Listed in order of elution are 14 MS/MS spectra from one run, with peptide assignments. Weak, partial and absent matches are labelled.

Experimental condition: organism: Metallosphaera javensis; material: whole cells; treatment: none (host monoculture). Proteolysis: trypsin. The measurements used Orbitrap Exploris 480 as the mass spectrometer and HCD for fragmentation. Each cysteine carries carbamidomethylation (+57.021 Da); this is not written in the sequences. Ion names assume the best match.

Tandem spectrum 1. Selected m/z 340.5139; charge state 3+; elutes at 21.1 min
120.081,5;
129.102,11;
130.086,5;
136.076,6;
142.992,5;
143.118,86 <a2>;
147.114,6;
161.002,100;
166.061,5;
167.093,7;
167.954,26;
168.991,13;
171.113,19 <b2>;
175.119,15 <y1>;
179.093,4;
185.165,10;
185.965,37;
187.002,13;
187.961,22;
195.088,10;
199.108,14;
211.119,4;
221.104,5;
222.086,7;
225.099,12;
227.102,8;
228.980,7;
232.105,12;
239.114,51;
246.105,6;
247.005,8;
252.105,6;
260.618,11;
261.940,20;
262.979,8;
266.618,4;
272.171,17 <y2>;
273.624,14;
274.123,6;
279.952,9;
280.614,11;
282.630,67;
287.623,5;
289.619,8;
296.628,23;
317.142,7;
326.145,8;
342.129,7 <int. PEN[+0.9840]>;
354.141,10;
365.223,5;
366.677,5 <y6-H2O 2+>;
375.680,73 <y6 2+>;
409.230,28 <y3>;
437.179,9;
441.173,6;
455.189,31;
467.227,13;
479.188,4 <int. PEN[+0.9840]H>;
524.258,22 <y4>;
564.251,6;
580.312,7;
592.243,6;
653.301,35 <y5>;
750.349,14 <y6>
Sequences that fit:
1. GIVPEN[+0.9840]HPR - 99%
Precursor neutral mass: 1018.520 Da

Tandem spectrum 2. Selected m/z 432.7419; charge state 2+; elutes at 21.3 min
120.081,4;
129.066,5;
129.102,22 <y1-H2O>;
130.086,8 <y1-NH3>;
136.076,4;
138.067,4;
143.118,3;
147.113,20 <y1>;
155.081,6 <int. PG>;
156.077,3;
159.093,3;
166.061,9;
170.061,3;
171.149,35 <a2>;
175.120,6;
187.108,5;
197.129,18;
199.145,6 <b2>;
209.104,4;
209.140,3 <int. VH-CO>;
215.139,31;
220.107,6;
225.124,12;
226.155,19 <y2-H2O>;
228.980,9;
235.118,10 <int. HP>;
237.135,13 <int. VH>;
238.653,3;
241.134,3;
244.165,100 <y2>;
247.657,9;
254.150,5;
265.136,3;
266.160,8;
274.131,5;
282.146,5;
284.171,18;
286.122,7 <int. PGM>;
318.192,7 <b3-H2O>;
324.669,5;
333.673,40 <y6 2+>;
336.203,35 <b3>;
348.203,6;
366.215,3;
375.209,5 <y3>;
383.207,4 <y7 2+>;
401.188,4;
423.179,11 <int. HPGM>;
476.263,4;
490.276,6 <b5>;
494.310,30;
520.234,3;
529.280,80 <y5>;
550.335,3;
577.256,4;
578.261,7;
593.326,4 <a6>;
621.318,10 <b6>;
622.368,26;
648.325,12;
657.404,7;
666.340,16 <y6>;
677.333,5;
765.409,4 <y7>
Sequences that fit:
1. VVHPGMPK - 99%
Precursor neutral mass: 863.469 Da

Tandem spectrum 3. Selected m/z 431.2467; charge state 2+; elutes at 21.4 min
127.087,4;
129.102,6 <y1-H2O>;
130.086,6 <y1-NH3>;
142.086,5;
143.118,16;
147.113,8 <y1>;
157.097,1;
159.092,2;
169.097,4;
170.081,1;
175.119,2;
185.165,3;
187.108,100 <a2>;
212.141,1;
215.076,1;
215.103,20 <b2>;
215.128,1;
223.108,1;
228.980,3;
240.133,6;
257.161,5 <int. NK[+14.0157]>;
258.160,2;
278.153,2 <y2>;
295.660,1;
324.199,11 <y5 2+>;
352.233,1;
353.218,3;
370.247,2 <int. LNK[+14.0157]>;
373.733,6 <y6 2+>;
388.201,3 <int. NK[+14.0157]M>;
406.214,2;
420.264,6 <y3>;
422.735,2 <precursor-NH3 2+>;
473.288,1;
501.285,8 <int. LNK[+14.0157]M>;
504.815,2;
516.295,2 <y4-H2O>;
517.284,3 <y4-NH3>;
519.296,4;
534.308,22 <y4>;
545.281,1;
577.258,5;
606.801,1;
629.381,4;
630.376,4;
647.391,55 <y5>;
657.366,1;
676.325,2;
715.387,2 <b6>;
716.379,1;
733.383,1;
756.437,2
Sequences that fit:
1. DVLNK[+14.0157]MK - 90%
Precursor neutral mass: 860.479 Da

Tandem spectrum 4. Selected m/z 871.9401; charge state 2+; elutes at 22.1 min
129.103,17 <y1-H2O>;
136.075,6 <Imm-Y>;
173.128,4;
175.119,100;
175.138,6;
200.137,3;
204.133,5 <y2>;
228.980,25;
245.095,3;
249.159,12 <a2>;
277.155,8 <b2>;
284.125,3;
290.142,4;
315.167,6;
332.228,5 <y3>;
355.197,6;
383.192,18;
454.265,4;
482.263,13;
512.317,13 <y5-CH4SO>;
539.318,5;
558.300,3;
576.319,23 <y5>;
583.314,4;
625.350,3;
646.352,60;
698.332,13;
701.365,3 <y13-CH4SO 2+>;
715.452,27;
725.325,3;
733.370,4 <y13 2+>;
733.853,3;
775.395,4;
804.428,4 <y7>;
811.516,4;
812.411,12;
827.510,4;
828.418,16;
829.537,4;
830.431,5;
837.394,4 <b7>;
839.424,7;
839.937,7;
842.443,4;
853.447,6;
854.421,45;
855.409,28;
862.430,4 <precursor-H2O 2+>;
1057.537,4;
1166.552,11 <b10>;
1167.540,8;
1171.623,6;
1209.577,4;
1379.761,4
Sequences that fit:
1. IYTDKDTTLDPM[+15.9949]KGK picked at isotope +1 - 70%
2. IYTDKDTTLDP[+15.9949]MKGK picked at isotope +1 - 5%
These differ only in where the modification sits.
Precursor neutral mass: 1741.866 Da (M+1 peak)

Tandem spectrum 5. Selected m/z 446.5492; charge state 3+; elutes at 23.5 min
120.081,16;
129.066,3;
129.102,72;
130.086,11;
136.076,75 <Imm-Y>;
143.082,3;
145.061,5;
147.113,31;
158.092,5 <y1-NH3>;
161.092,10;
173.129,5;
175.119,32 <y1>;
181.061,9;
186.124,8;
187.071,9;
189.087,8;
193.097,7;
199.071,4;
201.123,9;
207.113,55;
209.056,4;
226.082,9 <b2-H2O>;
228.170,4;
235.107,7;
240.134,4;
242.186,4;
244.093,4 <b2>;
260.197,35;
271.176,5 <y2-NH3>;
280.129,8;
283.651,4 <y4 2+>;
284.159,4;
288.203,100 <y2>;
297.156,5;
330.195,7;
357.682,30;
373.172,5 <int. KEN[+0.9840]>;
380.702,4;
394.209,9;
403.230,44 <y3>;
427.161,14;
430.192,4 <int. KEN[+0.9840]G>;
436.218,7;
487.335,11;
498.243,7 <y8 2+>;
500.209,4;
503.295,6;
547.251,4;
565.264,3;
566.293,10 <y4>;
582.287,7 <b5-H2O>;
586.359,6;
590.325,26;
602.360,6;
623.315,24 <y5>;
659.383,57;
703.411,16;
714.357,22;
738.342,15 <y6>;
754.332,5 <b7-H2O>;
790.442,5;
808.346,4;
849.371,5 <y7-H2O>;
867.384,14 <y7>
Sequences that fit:
1. ENVKEN[+0.9840]GYDLR - 99%
Precursor neutral mass: 1336.626 Da

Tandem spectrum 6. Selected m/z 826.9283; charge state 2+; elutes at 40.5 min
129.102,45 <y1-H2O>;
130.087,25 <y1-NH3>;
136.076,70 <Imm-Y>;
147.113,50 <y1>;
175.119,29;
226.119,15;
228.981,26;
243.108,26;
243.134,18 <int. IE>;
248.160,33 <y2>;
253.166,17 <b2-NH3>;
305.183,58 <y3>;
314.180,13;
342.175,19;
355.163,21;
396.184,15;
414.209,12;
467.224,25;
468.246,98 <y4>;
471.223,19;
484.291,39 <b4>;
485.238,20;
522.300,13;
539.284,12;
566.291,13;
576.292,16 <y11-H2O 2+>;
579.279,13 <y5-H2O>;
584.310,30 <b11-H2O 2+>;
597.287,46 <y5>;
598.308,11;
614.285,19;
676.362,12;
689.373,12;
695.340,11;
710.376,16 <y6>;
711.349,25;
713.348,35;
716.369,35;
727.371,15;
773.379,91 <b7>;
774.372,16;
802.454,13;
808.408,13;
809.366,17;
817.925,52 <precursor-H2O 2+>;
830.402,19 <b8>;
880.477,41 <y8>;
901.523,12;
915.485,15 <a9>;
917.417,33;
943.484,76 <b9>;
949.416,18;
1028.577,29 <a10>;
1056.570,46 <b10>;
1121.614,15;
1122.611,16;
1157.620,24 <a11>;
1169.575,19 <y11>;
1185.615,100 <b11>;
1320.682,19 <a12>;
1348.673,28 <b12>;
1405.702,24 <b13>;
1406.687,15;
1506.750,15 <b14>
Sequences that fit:
1. LRVDSSN[+0.9840]GLIEYGTK - 99%
Precursor neutral mass: 1651.842 Da

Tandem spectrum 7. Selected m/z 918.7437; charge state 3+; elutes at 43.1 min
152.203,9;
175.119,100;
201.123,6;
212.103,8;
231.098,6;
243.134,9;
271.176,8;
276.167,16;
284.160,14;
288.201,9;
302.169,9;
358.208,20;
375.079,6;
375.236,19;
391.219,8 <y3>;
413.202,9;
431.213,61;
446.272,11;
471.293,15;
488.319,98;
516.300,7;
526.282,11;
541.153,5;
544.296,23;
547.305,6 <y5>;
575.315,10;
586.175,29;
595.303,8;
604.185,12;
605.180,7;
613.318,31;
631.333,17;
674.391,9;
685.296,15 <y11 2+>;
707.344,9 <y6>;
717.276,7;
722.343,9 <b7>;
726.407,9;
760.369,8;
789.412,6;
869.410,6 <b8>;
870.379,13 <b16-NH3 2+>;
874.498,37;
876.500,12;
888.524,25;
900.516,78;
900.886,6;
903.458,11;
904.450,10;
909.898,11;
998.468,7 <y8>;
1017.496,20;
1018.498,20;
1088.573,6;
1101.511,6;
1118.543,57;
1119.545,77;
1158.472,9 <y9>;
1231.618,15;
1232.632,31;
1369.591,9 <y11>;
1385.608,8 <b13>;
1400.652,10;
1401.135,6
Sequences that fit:
1. GEVEAHVFIDSSNPNCQYCGVTE[+14.0157]K - 30%
2. GEVEAHVFIDSSNPNCQYCGVTEK[+14.0157] - 10%
These differ only in where the modification sits.
Precursor neutral mass: 2753.209 Da

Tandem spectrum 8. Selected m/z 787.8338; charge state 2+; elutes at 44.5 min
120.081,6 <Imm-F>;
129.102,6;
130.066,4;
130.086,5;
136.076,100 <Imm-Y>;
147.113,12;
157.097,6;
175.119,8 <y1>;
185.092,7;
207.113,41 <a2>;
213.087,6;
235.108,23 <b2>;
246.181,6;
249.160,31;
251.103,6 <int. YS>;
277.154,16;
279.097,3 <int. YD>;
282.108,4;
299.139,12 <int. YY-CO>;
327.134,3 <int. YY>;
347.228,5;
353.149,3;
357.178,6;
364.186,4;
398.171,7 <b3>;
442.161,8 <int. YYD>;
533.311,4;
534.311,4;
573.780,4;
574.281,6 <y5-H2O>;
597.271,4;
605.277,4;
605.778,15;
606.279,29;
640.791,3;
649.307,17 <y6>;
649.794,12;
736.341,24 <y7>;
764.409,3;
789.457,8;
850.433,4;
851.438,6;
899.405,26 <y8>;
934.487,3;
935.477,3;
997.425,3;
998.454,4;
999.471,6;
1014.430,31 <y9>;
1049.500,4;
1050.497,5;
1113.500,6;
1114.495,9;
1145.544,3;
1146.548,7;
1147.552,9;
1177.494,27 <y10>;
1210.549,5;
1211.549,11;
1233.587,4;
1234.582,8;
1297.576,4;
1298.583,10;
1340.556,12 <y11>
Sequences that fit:
1. SFYYDYSGANTMR - 99%
Precursor neutral mass: 1573.653 Da

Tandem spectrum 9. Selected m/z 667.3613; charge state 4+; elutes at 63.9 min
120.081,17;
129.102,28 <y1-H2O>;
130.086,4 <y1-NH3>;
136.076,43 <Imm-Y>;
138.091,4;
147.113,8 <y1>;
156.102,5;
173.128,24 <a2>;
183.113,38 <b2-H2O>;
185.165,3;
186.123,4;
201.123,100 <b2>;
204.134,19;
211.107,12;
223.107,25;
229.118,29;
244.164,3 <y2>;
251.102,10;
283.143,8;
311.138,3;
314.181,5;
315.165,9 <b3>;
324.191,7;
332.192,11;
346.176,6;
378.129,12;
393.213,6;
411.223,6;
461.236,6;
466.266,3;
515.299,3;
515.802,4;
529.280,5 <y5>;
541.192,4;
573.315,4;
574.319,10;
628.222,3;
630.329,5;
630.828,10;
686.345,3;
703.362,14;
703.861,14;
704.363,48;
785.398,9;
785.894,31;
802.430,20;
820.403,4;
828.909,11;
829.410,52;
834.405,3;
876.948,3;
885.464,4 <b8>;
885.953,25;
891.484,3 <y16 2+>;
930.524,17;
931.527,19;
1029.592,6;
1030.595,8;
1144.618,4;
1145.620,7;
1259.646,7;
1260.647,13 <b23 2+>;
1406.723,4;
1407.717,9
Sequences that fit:
1. SINDTQLIYGIIVDKEVVHPGMPK - 60%
Precursor neutral mass: 2665.416 Da

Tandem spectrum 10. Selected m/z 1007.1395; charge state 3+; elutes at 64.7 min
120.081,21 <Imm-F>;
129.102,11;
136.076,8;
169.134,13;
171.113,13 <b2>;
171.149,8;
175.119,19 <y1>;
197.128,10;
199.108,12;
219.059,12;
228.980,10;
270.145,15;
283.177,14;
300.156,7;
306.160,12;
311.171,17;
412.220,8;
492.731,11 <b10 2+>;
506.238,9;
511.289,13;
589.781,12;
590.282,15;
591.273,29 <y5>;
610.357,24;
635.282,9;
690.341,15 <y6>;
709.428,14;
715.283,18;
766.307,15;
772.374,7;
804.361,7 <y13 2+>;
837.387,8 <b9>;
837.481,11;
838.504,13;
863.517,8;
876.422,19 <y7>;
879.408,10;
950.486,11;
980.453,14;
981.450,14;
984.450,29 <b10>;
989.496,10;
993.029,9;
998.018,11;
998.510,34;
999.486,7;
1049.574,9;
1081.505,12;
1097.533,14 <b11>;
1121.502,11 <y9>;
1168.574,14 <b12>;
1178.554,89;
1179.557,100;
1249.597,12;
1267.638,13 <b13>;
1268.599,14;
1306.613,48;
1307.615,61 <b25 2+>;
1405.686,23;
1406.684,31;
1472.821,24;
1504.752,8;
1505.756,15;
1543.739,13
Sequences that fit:
1. AVAHESGANFIAVSGPELM[+15.9949]NMWVGETER picked at isotope +1 - 85%
Precursor neutral mass: 3018.397 Da (M+1 peak)

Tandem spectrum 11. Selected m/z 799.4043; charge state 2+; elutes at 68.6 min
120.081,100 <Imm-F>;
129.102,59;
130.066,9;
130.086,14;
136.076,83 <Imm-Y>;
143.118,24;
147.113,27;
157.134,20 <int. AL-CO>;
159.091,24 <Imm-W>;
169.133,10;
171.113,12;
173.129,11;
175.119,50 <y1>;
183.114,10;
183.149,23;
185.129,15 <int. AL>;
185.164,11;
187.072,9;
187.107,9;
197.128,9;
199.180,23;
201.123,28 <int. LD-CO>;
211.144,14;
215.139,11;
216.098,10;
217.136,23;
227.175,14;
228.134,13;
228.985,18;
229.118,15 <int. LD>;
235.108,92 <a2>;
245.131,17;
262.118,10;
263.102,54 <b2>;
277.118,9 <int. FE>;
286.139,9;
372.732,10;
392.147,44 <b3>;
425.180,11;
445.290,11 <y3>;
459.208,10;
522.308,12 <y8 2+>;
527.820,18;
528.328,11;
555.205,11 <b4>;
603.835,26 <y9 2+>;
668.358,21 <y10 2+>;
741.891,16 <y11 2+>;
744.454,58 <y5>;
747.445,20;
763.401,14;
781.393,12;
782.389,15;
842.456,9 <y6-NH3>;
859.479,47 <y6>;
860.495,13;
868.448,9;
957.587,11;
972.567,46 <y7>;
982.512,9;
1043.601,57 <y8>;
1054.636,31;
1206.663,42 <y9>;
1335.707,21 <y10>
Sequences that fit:
1. DFEYALDWLQK[+14.0157]R - 90%
Precursor neutral mass: 1596.794 Da

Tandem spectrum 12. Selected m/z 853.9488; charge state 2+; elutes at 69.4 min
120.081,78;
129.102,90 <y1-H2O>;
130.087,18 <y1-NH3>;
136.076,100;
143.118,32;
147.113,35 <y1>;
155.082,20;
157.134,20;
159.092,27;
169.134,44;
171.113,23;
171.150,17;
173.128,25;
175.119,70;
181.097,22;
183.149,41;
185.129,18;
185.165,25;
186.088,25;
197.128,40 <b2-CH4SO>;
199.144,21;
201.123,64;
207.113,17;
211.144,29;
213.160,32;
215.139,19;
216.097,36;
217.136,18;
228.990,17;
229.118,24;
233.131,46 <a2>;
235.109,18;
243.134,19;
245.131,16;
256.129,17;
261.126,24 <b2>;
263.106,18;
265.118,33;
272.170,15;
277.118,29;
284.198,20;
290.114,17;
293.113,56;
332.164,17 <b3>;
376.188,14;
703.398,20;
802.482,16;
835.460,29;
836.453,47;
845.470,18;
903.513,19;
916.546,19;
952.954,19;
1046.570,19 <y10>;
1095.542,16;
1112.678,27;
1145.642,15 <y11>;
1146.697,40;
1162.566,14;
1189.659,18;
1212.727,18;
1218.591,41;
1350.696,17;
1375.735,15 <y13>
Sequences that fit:
1. M[+15.9949]IATEVAEQ[+0.9840]VSSLAIK - 45%
Precursor neutral mass: 1705.883 Da

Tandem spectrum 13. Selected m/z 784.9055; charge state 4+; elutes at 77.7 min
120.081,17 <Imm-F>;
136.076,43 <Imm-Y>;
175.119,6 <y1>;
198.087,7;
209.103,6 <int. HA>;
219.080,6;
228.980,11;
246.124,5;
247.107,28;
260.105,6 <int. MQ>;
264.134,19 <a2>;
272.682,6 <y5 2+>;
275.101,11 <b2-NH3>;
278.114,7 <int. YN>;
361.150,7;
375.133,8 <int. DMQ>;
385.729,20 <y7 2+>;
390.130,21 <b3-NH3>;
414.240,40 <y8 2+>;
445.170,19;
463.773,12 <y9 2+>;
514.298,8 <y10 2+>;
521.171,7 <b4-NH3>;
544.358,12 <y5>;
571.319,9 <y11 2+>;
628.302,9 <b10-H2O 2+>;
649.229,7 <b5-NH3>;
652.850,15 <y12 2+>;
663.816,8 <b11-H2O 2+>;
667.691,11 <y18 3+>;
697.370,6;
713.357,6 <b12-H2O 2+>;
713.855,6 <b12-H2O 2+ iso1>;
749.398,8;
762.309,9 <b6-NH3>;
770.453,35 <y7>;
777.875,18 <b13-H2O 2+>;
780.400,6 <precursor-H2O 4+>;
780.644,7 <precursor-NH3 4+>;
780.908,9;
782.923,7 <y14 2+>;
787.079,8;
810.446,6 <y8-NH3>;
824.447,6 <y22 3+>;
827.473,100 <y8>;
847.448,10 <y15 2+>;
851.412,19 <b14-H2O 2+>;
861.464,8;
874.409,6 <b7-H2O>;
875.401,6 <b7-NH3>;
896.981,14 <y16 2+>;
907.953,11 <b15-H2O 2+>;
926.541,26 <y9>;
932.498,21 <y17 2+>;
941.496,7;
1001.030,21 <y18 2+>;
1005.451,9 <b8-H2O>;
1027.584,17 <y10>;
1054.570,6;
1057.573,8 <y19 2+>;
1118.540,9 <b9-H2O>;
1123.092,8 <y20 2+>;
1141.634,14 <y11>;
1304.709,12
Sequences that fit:
1. QYDMQLLMIHAVEFIYNTVGPEGVK[+14.0157]AR - 85%
Precursor neutral mass: 3135.593 Da

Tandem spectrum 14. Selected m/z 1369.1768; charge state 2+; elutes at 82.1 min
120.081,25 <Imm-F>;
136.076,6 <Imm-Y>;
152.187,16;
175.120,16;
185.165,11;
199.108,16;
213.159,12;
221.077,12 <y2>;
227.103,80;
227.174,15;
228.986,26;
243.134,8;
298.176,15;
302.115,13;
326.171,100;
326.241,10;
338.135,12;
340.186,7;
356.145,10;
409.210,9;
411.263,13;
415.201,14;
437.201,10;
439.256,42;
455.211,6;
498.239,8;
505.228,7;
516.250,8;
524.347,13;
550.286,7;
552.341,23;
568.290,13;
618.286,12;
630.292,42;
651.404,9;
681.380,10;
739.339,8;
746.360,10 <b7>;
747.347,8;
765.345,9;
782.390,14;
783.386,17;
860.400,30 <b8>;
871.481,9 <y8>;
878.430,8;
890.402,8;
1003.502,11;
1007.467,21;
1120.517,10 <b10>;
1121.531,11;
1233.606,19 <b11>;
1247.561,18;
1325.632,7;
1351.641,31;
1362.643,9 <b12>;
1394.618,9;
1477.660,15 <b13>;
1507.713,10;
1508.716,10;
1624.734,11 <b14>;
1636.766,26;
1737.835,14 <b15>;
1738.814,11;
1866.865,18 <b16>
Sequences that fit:
1. MVPGM[+15.9949]LTNPYLEDFIEPEVLLVSD - 45%
2. MVP[+15.9949]GMLTNPYLEDFIEPEVLLVSD - 30%
3. M[+15.9949]VPGMLTNPYLEDFIEPEVLLVSD - 10%
These differ only in where the modification sits.
Precursor neutral mass: 2736.339 Da